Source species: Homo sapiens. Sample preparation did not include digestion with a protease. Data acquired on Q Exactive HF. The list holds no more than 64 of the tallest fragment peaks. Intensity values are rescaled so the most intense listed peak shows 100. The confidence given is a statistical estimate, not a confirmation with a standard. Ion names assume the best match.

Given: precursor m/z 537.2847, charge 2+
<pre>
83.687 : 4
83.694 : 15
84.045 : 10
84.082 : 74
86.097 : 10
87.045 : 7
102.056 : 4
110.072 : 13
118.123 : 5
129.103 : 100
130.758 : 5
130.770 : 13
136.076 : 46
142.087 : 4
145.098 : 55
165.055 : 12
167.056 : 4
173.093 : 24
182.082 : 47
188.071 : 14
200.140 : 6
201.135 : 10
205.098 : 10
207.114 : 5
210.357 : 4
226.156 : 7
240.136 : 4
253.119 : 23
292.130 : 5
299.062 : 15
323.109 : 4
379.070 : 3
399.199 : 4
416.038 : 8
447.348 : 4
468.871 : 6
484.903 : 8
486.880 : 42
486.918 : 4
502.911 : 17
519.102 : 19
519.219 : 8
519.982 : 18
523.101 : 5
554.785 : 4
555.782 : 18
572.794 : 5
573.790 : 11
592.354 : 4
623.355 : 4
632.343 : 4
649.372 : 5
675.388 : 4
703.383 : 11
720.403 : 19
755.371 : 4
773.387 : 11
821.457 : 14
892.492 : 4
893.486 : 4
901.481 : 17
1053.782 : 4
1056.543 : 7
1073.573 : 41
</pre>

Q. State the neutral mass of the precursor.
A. 1072.555 Da, calculated as (m/z − 1.00728) × 2.

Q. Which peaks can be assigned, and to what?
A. 182.082 y1+ +Y | 253.119 y2+ +A | 773.387 y6+ | 901.481 y7+ +K | 173.093 b2+ +TA | 821.457 b7+ | 892.492 b8+ +A | 755.371 y6-H2O+ | 675.388 b6-H2O+ | 145.098 a2+ | 1073.573 prec+ | 84.045 immonium Q-NH3 | 84.082 immonium K-NH3 | 136.076 immonium Y

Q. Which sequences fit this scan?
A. TAKKTYQAY
Confidence in the match: 99%

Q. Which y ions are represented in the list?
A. y1, y2, y6 and y7.

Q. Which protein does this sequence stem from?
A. Rho GTPase-activating protein 4 (ARHGAP4, P98171), residues 166 to 174.

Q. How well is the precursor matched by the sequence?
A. The m/z should be 537.2849 in theory, so the error is -0.4 ppm.